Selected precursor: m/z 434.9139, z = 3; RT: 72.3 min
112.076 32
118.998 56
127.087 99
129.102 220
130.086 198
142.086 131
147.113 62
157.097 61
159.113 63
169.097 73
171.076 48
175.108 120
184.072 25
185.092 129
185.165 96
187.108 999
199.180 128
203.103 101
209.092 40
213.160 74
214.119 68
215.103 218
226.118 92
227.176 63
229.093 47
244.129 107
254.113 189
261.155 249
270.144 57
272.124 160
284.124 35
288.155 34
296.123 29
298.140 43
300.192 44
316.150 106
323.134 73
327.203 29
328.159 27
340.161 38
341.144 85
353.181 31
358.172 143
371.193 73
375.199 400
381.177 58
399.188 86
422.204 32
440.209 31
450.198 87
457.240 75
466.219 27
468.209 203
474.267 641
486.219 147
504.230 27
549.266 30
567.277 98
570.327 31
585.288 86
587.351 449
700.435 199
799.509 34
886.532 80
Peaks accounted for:
- y1-18, 129.10
- y1-17, 130.09
- y1, 147.11
- internal-TT-28, 175.11
- internal-TT-18, 185.09
- internal-VL-28, 185.17
- a2, 187.11
- internal-LI-28, 199.18
- internal-TT, 203.10
- internal-VL, 213.16
- internal-VN, 214.12
- b2, 215.10
- internal-LI, 227.18
- internal-NN, 229.09
- y2-17, 244.13
- y2, 261.16
- a3, 288.16
- b3-18, 298.14
- internal-SVL, 300.19
- b3, 316.15
- internal-IVN, 327.20
- internal-VNN, 328.16
- y3-17, 358.17
- y3, 375.20
- b4-18, 399.19
- y4-17, 457.24
- y4, 474.27
- b5-18, 486.22
- b5, 504.23
- y5-17, 570.33
- b6-18, 585.29
- y5, 587.35
- y6, 700.44
- y7, 799.51
- y8, 886.53
What it could be:
  DVTTSVLIVNNK - 0.99
Modified residues: none | Molecular formula: C56H99N15O20 | Observed mass: 1301.720 Da | Residues the ladder does not order: D1-V2

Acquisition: The sample material stems from Homo sapiens. Sample details: method: Q Exactive, LC-MS/MS. The digesting enzyme was trypsin. Precursor fragmentation: HCD.